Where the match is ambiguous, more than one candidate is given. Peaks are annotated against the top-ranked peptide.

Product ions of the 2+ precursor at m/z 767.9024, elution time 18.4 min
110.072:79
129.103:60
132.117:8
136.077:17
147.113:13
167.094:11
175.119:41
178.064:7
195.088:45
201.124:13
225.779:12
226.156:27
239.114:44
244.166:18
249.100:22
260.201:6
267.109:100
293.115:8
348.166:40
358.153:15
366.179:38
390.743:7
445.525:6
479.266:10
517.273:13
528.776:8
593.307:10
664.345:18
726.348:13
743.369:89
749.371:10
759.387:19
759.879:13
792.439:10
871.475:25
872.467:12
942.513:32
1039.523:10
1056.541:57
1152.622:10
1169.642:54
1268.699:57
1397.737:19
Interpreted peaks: y1 +R (175.119), y4 +NVE (517.273), y6 +PE (743.369), y7 +K (871.475), y8 +A (942.513), y9 +N (1056.541), y9++ (528.776), y10 +L (1169.642), y11 +V (1268.699), y12 +E (1397.737), b2 +HE (267.109), b3 +V (366.179), b4 +L (479.266), b5 +N (593.307), b6 +A (664.345), b7 +K (792.439), y6-NH3 (726.348), y9-NH3 (1039.523), y10-NH3 (1152.622), b2-H2O (249.100), b3-H2O (348.166), b8-NH3 (872.467), a2 (239.114), prec-NH3++ (759.387), internal KP (226.156), imm. H (110.072)
Shortlist:
1. HEVLNAKPENVER [very high]
Calculated monoisotopic mass: 1533.7900 Da
Intensity explained: 76%
Backbone bonds with an ion: 9 of 12
Measured neutral mass: 1533.790 Da
Termini: one end was not made by the enzyme
Stretches of unproven order: P8-E9, N10-E12

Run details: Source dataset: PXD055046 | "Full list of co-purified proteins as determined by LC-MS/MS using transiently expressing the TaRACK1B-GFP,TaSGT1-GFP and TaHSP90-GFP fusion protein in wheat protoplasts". The sample was sourced from Triticum aestivum. The sample: material: protoplasts; genotype: transient expression of TaSGT1-GFP; treatment: bait TaSGT1-GFP; time: 16 h after transfection; extract: immunoprecipitation eluate. The protein sample was treated with trypsin for digestion. Fragmented by HCD.